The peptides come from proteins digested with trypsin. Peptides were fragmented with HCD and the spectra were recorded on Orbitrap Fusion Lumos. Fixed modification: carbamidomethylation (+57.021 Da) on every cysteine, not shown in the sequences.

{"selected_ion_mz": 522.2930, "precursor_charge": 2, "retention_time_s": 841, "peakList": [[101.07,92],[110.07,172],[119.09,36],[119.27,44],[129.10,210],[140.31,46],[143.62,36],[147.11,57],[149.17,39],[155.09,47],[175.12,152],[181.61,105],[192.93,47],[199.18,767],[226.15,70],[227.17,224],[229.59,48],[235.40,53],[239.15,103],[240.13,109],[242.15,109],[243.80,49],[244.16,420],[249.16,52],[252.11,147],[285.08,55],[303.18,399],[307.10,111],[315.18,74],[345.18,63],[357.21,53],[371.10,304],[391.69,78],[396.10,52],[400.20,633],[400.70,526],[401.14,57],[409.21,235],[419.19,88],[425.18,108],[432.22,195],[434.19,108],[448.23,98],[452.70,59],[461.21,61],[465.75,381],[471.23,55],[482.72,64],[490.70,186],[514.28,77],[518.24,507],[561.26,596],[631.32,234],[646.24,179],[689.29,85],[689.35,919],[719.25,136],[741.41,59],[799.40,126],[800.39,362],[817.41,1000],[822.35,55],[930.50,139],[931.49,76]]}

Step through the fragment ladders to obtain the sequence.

A neutral mass of 1042.571 Da follows from the precursor at m/z 522.2930 with charge 2+.

For the y series, read from the C-terminus and start from water plus a proton (19.018):
y1 175.12: +156.10 = R
y2 303.18: +128.06 = Q
y3 432.22: +129.04 = E
y4 561.26: +129.04 = E
y5 689.35: +128.09 = K
y6 817.41: +128.06 = Q
y7 930.50: +113.09 = L/I
End of the y ladder to MH+: 113.08 = L/I

b series, reading in from the N-terminus, initial value a proton (1.007):
b2 227.17: +226.16 = a gap consistent with L/I + L/I
b 741.41: +514.24 = residues left unassigned
From the final b ion to the full peptide (MH+, water subtracted): 284.16 = possibly Q + R

So the match is LLQKEEQR, and its mass works out to 1042.577 Da. The ladders do not distinguish L from I.

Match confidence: very high, 99%
Identified fragments: {"175.12": "y1 +R", "303.18": "y2 +Q", "432.22": "y3 +E", "561.26": "y4 +E", "689.35": "y5 +K", "345.18": "y5++", "817.41": "y6 +Q", "409.21": "y6++", "930.50": "y7 +L", "465.75": "y7++", "227.17": "b2 +LL", "741.41": "b6", "799.40": "y6-H2O", "800.39": "y6-NH3", "400.20": "y6-H2O++", "400.70": "y6-NH3++", "199.18": "a2", "242.15": "int. LQ", "101.07": "imm Q"}